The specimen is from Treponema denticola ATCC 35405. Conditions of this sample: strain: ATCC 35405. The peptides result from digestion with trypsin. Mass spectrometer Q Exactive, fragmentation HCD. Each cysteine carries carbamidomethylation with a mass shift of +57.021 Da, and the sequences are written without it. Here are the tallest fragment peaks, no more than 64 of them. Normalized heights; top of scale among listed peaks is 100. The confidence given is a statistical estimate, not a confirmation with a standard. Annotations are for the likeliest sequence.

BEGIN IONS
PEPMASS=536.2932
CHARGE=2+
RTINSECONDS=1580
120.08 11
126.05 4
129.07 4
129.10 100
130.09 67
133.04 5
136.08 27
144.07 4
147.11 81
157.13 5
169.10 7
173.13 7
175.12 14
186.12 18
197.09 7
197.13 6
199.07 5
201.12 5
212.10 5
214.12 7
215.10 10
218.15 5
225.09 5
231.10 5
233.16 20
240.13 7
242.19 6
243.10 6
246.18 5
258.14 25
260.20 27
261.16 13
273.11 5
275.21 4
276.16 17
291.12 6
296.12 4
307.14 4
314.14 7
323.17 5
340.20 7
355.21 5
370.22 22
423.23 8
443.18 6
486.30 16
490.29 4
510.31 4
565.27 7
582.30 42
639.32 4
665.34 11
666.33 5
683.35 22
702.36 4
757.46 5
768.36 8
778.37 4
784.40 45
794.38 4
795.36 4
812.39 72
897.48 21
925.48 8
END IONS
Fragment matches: 147.11 y1 +K; 260.20 y2 +L; 490.29 y4 +TE; 702.36 y6 +PD; 214.12 b2 +NV; 370.22 b3 +R; 582.30 b5 +PD; 683.35 b6 +T; 812.39 b7 +E; 925.48 b8 +L; 129.10 y1-H2O; 130.09 y1-NH3; 242.19 y2-H2O; 197.09 b2-NH3; 565.27 b5-NH3; 665.34 b6-H2O; 794.38 b7-H2O; 795.36 b7-NH3; 186.12 a2; 784.40 a7; 897.48 a8; 231.10 int TE; 296.12 int PDT-H2O; 314.14 int PDT; 443.18 int PDTE
Peptide matches: {"NVRPDTELK": "99%"}
PTMs: none
Formula: C45H78N14O16
Calculated mass: 1070.5720 Da
Precursor mass error: -0.2 ppm
Bonds covered: 6 of 8
Protein match: TldD/PmbA family protein (TDE_2406, Q73JL2)
Observed mass: 1070.572 Da